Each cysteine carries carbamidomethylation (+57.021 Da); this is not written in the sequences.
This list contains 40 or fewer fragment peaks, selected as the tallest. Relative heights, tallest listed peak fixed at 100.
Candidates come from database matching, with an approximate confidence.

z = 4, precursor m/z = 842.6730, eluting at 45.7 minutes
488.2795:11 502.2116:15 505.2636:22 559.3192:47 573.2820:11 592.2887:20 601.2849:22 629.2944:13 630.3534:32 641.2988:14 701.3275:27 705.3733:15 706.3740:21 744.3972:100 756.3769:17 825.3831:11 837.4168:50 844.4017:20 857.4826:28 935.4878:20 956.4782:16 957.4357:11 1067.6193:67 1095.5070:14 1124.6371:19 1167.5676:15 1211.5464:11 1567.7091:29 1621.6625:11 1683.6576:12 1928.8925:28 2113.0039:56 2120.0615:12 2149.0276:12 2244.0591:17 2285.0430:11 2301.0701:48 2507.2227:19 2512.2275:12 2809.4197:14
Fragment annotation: y4 (488.2795), y5 (559.3192), y6 (630.3534), b7 (701.3275), y7 (744.3972), y8 (857.4826), y10 (1067.6193), y11 (1124.6371), b18 (1928.8925), b20 (2113.0039), b21 (2244.0591), b22 (2301.0701)
Possible peptides:
1. LGEAMQAVQFGNPAERNDIAMGPLINAAALER (prob. 90%)
Molecular formula: C144H235N43O46S2; Precursor error: -5.5 ppm; Intensity explained: 50%; Protein: Lactaldehyde dehydrogenase (aldA, P25553); Protein positions: 305-336; Species: Escherichia coli; Order not fixed by the main ion series: L1-A7, V8-D18, I19-A20, P23-L24, A29-R32

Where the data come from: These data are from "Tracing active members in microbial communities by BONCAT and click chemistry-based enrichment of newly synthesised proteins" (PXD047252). The study's record names Saccharomyces cerevisiae and Escherichia coli str. K-12 substr. W3110. Experimental condition: extract: newly synthesised protein eluate (amino acid-blocked streptavidin beads). The peptides result from digestion with trypsin. The experiment used Bruker Daltonics timsTOF series as its mass spectrometer.